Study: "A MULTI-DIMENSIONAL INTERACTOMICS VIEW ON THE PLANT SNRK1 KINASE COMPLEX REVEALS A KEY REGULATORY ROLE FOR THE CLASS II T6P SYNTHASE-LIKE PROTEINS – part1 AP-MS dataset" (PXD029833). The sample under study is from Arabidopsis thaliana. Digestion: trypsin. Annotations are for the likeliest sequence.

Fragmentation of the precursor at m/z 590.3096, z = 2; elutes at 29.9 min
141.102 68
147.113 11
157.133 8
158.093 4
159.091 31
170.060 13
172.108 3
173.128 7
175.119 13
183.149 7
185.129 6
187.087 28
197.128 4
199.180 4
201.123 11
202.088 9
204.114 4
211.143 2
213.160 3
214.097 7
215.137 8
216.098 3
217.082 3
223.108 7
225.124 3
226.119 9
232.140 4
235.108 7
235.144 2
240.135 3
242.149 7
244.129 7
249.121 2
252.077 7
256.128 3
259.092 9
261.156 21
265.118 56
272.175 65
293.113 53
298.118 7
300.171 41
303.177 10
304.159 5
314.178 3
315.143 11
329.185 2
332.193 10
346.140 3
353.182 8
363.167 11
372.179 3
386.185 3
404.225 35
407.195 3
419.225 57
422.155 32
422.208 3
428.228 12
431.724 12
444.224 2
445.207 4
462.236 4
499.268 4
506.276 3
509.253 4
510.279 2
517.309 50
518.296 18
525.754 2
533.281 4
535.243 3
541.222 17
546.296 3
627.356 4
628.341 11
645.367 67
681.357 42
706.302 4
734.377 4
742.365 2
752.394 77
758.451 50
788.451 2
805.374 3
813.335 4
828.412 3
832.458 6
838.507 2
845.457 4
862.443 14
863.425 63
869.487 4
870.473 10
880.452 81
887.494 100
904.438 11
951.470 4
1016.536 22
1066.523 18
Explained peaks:
- 880.45: y8
- 752.39: y7
- 272.18: a2
- 863.43: y8-NH3
- 419.23: y4
- 681.36: y6
- 300.17: b2
- 159.09: immonium W
- 261.16: y2
- 1066.52: y9
- 518.30: y5
- 862.44: y8-H2O
- 431.72: y8-H2O++
- 428.23: b3
- 147.11: y1
- 363.17: QAY internal
- 332.19: y3
- 244.13: y2-NH3
- 734.38: y7-H2O
- 462.24: QAYV internal
- 499.27: b4
- 386.19: WQA internal
Proposed peptide: LWQAYVSANK, probability 99%
PTMs: none | Calculated mass: 1178.6084 Da | Precursor mass error: -3.2 ppm | Matched intensity: 40% | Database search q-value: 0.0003 | Precursor neutral mass: 1178.605 Da | Order not fixed by the main ion series: none